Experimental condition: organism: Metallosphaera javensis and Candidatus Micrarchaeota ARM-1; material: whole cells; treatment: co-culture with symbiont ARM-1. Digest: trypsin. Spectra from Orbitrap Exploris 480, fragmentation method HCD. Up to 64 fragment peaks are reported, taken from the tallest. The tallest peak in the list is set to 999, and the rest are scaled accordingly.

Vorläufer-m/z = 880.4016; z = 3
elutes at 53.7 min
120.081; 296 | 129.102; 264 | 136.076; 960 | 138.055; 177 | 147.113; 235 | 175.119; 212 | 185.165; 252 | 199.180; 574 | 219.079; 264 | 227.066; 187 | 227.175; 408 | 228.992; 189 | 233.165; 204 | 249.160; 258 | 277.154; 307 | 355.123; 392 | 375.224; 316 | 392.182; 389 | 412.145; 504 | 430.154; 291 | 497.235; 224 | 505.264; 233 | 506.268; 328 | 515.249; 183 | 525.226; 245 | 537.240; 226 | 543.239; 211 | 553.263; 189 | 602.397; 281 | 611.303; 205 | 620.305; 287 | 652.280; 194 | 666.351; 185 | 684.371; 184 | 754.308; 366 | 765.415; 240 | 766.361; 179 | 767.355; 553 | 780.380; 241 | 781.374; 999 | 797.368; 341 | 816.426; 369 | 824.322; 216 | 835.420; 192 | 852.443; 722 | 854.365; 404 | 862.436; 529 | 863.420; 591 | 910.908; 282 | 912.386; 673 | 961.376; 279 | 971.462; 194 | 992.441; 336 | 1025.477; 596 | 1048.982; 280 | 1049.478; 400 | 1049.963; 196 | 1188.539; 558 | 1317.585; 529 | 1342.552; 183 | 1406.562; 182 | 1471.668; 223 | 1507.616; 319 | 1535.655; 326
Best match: EDQGILYLTVTGTSAEHGDDGM(+15.99)TGR
Conf.: 99%
Mods: oxidation on M22
Formula: C108H171N31O44S
Precursor mass error: +0.5 ppm
Backbone bonds with an ion: 11 of 24
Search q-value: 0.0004
Measured neutral mass: 2638.183 Da
Residues whose order the peaks leave open: E1-G4, T9-V10, G12-E16, G18-D20, G21-G24
Peak annotations: 136.076 is Imm-Y | 175.119 is y_1 | 227.066 is b_2-H2O | 355.123 is b_3-H2O | 412.145 is b_4-H2O | 430.154 is b_4 | 515.249 is a_5 | 525.226 is b_5-H2O | 537.240 is y_5 | 543.239 is b_5 | 754.308 is y_15^2 | 824.322 is y_8 | 854.365 is y_17^2 | 910.908 is y_18^2 | 961.376 is y_9 | 992.441 is y_19^2 | 1048.982 is y_20^2 | 1049.478 is y_20^2 13C | 1406.562 is y_14 | 1507.616 is y_15